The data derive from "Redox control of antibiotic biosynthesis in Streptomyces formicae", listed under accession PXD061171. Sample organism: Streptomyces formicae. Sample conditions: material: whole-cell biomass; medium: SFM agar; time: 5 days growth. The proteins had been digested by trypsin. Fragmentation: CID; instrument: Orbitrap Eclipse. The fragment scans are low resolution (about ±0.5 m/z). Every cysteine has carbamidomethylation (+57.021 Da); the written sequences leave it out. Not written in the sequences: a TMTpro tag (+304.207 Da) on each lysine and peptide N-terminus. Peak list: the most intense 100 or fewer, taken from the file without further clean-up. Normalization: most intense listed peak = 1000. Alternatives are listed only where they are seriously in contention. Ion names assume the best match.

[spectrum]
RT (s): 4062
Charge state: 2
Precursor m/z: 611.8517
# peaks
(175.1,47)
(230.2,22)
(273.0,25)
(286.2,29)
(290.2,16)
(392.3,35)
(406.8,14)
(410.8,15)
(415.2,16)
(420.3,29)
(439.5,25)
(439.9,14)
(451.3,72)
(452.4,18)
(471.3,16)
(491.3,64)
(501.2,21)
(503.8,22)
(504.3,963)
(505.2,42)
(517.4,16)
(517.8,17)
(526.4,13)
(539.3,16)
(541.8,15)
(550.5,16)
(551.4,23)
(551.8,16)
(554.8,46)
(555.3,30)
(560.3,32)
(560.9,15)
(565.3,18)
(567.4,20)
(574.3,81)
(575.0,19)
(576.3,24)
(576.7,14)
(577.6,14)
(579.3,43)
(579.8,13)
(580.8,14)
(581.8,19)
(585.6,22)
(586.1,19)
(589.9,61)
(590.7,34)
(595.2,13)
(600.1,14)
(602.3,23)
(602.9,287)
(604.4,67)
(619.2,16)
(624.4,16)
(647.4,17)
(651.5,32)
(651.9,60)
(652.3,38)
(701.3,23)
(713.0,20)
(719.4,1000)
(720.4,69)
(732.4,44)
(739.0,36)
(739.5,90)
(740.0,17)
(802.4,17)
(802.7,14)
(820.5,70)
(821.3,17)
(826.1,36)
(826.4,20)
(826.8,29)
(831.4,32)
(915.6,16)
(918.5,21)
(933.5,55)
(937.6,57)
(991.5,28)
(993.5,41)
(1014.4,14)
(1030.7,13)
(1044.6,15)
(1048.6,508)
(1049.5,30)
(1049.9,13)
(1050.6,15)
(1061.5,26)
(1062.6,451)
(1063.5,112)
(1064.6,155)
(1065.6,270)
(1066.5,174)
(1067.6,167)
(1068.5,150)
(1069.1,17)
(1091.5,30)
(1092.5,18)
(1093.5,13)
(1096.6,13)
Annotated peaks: 175.1: y1 +R; 504.3: y4 +TLD; 732.4: y6 +LD; 831.4: y7 +V; 392.3: b1 +S; 491.3: b2 +V; 604.4: b3 +L; 719.4: b4 +D; 820.5: b5 +T; 933.5: b6 +L; 1048.6: b7 +D; 273.0: y2-NH3; 602.3: y5-NH3; 701.3: b4-H2O; 602.9: prec-H2O²⁺; 505.2: y4+i; 720.4: b4+i; 821.3: b5+i; 1049.5: b7+i
Top candidate: SVLDTLDR (prob. 99%)
Modifications: only the fixed ones
Elemental formula: C46[13C]7H92N12[15N]2O18
Matched intensity: 51%
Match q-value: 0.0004
From protein: histidine kinase (KY5_1430c, A0A291Q4I7)
Protein positions: 143-150
Protein's organism: Streptomyces formicae
Precursor neutral mass: 1221.689 Da
Residues the ladder does not order: none